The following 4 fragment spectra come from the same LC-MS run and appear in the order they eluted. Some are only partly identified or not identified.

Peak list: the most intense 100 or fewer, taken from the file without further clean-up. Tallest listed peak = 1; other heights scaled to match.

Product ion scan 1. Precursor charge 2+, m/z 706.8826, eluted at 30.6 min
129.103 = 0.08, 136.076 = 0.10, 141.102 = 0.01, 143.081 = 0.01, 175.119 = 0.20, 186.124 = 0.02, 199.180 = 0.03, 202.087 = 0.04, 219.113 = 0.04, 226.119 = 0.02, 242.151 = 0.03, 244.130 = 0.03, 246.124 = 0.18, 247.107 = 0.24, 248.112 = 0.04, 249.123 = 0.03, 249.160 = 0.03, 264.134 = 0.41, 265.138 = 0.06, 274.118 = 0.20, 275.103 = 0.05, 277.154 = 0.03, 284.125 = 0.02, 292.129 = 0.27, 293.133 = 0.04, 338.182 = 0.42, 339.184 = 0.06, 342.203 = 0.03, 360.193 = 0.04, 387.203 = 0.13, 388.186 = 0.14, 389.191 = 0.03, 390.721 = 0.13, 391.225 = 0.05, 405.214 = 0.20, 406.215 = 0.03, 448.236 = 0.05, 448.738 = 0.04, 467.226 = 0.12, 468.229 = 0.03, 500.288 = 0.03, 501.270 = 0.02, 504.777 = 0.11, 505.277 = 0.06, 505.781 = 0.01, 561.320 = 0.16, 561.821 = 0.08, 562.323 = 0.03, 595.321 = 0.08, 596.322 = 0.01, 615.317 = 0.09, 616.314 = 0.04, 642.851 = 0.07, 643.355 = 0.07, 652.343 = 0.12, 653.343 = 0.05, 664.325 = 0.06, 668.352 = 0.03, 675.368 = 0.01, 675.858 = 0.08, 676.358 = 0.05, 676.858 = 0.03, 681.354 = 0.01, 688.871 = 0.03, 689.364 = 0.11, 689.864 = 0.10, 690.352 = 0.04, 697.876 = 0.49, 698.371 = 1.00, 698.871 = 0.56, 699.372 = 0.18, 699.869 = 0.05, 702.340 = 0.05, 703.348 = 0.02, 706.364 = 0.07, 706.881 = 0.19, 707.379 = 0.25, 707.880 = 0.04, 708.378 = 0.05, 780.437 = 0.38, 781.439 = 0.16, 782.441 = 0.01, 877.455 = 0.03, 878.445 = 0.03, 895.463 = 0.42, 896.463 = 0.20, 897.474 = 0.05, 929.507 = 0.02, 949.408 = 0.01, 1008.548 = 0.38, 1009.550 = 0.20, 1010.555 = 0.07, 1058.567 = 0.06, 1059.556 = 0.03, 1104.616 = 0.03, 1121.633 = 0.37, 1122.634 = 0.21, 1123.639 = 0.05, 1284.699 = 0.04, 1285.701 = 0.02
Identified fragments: y1+ at 175.119, y2+ at 338.182, y3+ at 467.226, y4+ at 652.343, y5+ at 780.437, y5++ at 390.721, y6+ at 895.463, y6++ at 448.236, y7+ at 1008.548, y7++ at 504.777, y8+ at 1121.633, y8++ at 561.320, y9+ at 1284.699, y9++ at 642.851, b2+ at 292.129, b3+ at 405.214, y6-H2O+ at 877.455, y6-NH3+ at 878.445, b2-H2O+ at 274.118, b2-NH3+ at 275.103, b3-H2O+ at 387.203, b3-NH3+ at 388.186, b4-H2O+ at 500.288, b4-NH3+ at 501.270, b5-H2O+ at 615.317, b7-NH3+ at 929.507, a2+ at 264.134, parent-H2O++ at 697.876, parent-NH3++ at 698.371, parent++ at 706.881, int. DK at 244.130, int. YL-CO at 249.160, int. YL at 277.154, int. LLD at 342.203, imm Y at 136.076, a2+ iso1 at 265.138, b2+ iso1 at 293.133, y2+ iso1 at 339.184, b3-NH3+ iso1 at 389.191, y5++ iso1 at 391.225, b3+ iso1 at 406.215, y6++ iso1 at 448.738, y3+ iso1 at 468.229, y7++ iso1 at 505.277, y7++ iso2 at 505.781, y8++ iso1 at 561.821, y8++ iso2 at 562.323, y9++ iso1 at 643.355, y4+ iso1 at 653.343, parent-NH3++ iso1 at 698.871, parent-NH3++ iso2 at 699.372, parent-NH3++ iso3 at 699.869, parent++ iso1 at 707.379, parent++ iso2 at 707.880, parent++ iso3 at 708.378, y5+ iso1 at 781.439, y5+ iso2 at 782.441, y6+ iso1 at 896.463, y6+ iso2 at 897.474, y7+ iso1 at 1009.550, y7+ iso2 at 1010.555, y8+ iso1 at 1122.634, y8+ iso2 at 1123.639, y9+ iso1 at 1285.701
Assignment: QYLLDKK(+57.02)EYR
Estimated probability: 40%
Alternatives: QYLLDK(+57.02)KEYR (30%); anything else (30%)
Precursor neutral mass: 1411.751 Da

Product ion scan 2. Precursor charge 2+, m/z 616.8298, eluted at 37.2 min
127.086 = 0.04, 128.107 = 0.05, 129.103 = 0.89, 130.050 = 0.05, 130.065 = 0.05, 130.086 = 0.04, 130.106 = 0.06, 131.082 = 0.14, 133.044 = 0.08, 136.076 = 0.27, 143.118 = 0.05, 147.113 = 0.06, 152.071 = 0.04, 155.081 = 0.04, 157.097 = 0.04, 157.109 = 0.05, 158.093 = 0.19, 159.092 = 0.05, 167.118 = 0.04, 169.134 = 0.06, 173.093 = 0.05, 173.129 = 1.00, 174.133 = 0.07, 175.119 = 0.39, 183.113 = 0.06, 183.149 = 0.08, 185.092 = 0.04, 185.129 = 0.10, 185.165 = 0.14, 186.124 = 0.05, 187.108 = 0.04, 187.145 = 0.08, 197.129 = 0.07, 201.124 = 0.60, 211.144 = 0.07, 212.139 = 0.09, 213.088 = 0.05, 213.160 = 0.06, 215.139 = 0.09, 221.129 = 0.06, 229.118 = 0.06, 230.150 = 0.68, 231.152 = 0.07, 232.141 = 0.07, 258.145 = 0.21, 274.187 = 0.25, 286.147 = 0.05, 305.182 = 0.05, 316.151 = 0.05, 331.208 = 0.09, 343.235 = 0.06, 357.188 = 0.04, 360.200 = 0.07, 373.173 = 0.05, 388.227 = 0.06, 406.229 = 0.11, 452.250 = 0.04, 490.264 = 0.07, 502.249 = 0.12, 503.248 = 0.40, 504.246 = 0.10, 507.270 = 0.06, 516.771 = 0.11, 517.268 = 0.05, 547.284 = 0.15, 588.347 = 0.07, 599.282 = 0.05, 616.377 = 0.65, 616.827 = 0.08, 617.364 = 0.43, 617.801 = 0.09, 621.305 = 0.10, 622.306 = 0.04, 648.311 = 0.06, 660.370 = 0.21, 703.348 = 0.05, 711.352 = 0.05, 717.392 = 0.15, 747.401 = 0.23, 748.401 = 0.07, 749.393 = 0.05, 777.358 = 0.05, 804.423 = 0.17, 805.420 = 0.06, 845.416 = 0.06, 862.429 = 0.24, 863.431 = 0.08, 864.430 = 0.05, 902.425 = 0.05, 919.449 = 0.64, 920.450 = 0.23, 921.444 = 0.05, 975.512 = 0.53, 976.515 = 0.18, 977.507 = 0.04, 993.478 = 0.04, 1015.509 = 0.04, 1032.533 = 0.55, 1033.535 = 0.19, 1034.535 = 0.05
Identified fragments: y1+ at 175.119, y2+ at 274.187, y4+ at 547.284, y5+ at 660.370, y6+ at 717.392, y7+ at 804.423, y8+ at 919.449, y9+ at 1032.533, y9++ at 516.771, b2+ at 201.124, y1-H2O+ at 157.109, y1-NH3+ at 158.093, y8-NH3+ at 902.425, y9-NH3+ at 1015.509, b2-H2O+ at 183.113, a2+ at 173.129, parent++ at 616.827, int. SGI at 258.145, int. LDS at 316.151, int. SE(+57.02)V at 373.173, a2+ iso1 at 174.133, y9++ iso1 at 517.268, y7+ iso1 at 805.420, y8+ iso1 at 920.450, y9+ iso1 at 1033.535, y9+ iso2 at 1034.535
Assignment: TVLDSGISE(+57.02)VR
Estimated probability: 70%
Alternatives: anything else (30%)
Precursor neutral mass: 1231.645 Da

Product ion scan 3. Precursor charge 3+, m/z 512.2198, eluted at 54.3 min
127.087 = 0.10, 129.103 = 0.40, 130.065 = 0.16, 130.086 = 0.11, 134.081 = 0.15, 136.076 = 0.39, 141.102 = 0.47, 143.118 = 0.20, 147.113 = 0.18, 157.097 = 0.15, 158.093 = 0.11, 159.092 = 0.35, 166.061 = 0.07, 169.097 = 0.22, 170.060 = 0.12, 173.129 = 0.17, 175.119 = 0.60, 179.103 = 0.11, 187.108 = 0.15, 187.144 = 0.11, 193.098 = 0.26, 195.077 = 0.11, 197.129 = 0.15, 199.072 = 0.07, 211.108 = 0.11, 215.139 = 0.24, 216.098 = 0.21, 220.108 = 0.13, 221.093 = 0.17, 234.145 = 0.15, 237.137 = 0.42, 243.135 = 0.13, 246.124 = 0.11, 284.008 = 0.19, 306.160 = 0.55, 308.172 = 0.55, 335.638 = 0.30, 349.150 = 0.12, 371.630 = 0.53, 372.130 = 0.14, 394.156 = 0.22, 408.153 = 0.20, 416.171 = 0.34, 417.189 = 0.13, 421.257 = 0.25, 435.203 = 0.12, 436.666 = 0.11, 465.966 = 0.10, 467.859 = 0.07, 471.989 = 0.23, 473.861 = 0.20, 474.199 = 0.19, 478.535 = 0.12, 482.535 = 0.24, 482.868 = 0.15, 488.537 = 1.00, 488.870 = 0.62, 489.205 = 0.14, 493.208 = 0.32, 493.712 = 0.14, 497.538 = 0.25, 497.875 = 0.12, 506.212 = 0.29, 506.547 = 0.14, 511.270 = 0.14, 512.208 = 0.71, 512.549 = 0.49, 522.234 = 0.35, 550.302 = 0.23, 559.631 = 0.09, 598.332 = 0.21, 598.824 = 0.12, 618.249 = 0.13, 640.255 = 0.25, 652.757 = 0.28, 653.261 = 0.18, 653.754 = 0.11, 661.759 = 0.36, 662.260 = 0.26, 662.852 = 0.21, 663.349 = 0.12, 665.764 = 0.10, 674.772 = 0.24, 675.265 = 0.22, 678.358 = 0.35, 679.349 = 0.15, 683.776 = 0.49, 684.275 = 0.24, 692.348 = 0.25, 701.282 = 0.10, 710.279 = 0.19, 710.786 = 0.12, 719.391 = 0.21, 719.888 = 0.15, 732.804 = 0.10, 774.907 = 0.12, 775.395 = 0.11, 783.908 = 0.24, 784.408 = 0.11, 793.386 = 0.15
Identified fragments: y1+ at 175.119, y2+ at 306.160, y3+ at 435.203, y4+ at 522.234, y6+ at 692.348, y7+ at 793.386, y10++ at 640.255, y11++ at 683.776, y12+++ at 488.537, b2+ at 169.097, y1-NH3+ at 158.093, y3-H2O+ at 417.189, y11-H2O++ at 674.772, y11-NH3++ at 675.265, a2+ at 141.102, parent-H2O+++ at 506.212, imm W at 159.092, y12+++ iso1 at 488.870, y12+++ iso2 at 489.205, parent-H2O+++ iso1 at 506.547, y11++ iso1 at 684.275
Assignment: APSWFDTGLSEMR, carrying a potassium ion in place of a proton (+37.956 Da) at an undetermined site
Estimated probability: 90%
Alternatives: none in contention
Precursor neutral mass: 1533.638 Da

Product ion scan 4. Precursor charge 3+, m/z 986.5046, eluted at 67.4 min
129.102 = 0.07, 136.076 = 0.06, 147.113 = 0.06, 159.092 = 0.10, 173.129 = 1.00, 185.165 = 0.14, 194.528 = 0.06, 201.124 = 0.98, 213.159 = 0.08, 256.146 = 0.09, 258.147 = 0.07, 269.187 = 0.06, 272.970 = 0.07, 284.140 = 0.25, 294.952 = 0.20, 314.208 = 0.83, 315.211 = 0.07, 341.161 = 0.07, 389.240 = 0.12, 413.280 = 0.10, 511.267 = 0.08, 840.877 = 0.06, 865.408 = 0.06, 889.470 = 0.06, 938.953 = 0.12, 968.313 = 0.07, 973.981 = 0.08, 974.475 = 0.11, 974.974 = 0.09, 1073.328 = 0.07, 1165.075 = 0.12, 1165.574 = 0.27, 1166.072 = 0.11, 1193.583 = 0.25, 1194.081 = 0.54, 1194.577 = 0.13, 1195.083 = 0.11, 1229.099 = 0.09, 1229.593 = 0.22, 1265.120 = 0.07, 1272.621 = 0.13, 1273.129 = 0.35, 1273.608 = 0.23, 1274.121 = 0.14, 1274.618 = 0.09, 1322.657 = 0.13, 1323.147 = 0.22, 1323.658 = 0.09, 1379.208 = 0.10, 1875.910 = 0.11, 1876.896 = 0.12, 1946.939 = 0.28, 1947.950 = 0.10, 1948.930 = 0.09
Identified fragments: y1+ at 147.113, y3+ at 389.240, y14++ at 865.408, y15++ at 938.953, y16++ at 974.475, y19++ at 1165.574, y20++ at 1194.081, y21++ at 1229.593, y22++ at 1273.129, y23++ at 1322.657, y24++ at 1379.208, b2+ at 201.124, b3+ at 314.208, b4+ at 413.280, y1-H2O+ at 129.102, y2-H2O+ at 258.147, a2+ at 173.129, int. PW-CO at 256.146, int. PW at 284.140, imm W at 159.092, b3+ iso1 at 315.211, y16++ iso1 at 974.974, y19++ iso1 at 1166.072, y20++ iso1 at 1194.577, y20++ iso2 at 1195.083
Assignment: SIIVSAGPWVAFEQ(+0.98)SN(+0.98)FRGEMFILEK
Estimated probability: 55%
Alternatives: SIIVSAGPWVAFEQSN(+0.98)FRGEMFILEK picked at isotope +1 (5%); anything else (40%)
Precursor neutral mass: 2956.492 Da

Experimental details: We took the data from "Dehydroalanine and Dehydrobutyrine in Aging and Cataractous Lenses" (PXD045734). The specimen is from Homo sapiens. Conditions of this sample: material: lens fiber cells; extract: urea-insoluble fraction; lens region: inner nucleus. Enzymatic digestion was performed using trypsin. Acquisition details: instrument Q Exactive, fragmentation HCD.